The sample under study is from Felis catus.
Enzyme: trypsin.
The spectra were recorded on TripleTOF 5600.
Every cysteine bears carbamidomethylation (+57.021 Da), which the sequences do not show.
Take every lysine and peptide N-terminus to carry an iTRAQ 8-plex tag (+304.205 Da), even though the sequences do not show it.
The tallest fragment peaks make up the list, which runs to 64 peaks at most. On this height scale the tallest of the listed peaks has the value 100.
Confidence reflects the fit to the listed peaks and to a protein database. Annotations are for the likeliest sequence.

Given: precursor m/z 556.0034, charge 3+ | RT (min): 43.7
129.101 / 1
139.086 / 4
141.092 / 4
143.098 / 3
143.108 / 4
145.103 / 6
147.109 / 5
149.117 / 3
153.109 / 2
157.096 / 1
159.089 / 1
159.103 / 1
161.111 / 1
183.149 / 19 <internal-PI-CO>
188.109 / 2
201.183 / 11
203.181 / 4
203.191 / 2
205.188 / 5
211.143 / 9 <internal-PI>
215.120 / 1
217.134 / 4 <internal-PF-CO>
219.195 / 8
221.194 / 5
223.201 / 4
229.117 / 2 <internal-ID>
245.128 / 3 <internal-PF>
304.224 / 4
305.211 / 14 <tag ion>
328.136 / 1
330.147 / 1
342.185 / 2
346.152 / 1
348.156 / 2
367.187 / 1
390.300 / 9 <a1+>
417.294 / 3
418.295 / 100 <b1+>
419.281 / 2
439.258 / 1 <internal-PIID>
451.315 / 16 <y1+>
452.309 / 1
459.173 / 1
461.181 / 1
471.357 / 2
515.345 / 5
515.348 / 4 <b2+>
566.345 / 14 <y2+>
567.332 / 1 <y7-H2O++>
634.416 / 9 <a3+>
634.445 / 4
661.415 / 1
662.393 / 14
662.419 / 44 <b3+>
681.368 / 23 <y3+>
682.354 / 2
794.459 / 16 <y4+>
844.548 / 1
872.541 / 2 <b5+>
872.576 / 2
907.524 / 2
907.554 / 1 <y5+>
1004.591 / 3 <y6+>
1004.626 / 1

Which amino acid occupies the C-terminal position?
Lysine, K.

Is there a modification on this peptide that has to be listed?
None.

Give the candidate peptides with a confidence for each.
LPFPIIDDK [99%]

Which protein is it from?
Peroxiredoxin-6 (PRDX6, A0ABI7WE97), residues 120 to 128.

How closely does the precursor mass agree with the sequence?
Compared with the calculated m/z (556.0060), the error amounts to -4.7 ppm.

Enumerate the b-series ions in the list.
b1, b2, b3 and b5.

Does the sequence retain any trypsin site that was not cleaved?
Zero missed sites.